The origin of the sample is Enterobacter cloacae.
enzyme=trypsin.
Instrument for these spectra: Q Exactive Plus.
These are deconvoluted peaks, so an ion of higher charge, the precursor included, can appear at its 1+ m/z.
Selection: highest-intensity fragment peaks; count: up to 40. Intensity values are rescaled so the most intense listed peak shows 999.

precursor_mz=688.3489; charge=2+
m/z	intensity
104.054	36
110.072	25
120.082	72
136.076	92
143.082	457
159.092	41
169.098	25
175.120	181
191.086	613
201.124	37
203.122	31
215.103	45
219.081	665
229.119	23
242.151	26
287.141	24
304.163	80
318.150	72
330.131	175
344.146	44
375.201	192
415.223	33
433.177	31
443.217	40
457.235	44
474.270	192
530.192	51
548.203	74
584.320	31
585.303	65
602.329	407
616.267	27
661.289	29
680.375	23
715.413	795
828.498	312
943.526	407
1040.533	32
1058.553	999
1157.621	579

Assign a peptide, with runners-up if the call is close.
SMVDDILQVAER
Certainty: 99%

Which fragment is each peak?
104.05: Imm-M
175.12: y_1
191.09: a_2
201.12: internal DI-CO
215.10: internal VD
219.08: b_2
229.12: internal DI
242.15: internal LQ
304.16: y_2
318.15: b_3
330.13: internal VDD
344.15: internal DDI
375.20: y_3
433.18: b_4
443.22: internal VDDI
457.24: internal DDIL
474.27: y_4
530.19: b_5-H2O
548.20: b_5
584.32: y_5-H2O
585.30: y_5-NH3
602.33: y_5
661.29: b_6
715.41: y_6
828.50: y_7
943.53: y_8
1040.53: y_9-H2O
1058.55: y_9
1157.62: y_10

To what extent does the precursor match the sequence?
The mass error is +1.4 ppm, as the calculated m/z is 688.3479.

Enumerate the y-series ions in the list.
y1, y2, y3, y4, y5, y6, y7, y8, y9 and y10.

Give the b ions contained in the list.
b2, b3, b4, b5 and b6.

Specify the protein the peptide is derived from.
Galactarate dehydratase (L-threo-forming) (garD, A0A6S5JQV6), residues 253 to 264 (shared; other genes: 3).